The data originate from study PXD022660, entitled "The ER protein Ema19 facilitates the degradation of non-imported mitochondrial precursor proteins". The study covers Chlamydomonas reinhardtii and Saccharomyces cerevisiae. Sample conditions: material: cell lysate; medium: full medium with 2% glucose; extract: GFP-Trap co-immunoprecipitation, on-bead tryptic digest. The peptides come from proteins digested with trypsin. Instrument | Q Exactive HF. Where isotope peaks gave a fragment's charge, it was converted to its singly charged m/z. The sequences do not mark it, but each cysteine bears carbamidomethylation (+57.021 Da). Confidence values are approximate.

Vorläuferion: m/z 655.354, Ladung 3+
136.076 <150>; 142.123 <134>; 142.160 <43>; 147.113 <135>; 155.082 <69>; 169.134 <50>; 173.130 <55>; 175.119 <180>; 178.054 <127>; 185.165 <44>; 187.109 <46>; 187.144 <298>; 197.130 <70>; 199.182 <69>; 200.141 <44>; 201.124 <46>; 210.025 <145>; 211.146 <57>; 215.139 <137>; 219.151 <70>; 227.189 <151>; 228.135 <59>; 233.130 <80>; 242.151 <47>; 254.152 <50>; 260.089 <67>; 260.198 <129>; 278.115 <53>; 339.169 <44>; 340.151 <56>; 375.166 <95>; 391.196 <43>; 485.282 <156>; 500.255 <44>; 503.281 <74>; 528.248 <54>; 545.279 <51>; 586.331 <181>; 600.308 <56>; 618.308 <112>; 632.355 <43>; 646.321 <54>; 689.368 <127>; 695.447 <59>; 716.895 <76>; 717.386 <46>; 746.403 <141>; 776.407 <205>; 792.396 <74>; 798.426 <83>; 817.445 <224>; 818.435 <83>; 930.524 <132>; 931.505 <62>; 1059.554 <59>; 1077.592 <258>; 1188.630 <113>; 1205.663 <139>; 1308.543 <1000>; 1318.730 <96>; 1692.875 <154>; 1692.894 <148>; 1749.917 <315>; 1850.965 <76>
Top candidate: ITGPYNIQFIAKDNEIK
Probability: 99%
Modified residues: none; Formula: C90H142N22O27; Calculated mass: 1963.0415 Da; Backbone bonds with an ion: 15 of 16; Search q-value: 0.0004; Source protein: Multifunctional protein URA2 (URA2, P07259); Position in protein: 1242-1258; Taxon: Saccharomyces cerevisiae
What each peak is:
m/z 1749.917: y(15)
m/z 187.144: a(2)
m/z 1077.592: y(9)
m/z 817.445: y(7)
m/z 136.076: immonium Y
m/z 1692.894: y(14)
m/z 746.403: y(6)
m/z 1205.663: y(10)
m/z 215.139: b(2)
m/z 147.113: y(1)
m/z 930.524: y(8)
m/z 260.198: y(2)
m/z 1188.630: y(10)-17
m/z 618.308: y(5)
m/z 1318.730: y(11)
m/z 375.166: PYN internal
m/z 798.426: y(13)^2
m/z 1850.965: y(16)
m/z 716.895: y(12)^2
m/z 503.281: y(4)
m/z 197.130: b(2)-18
m/z 155.082: GP internal
m/z 228.135: NI internal
m/z 600.308: y(5)-18
m/z 646.321: b(6)
m/z 278.115: YN internal
m/z 254.152: b(3)-18
m/z 242.151: IQ internal
m/z 200.141: AK internal
m/z 391.196: YNI internal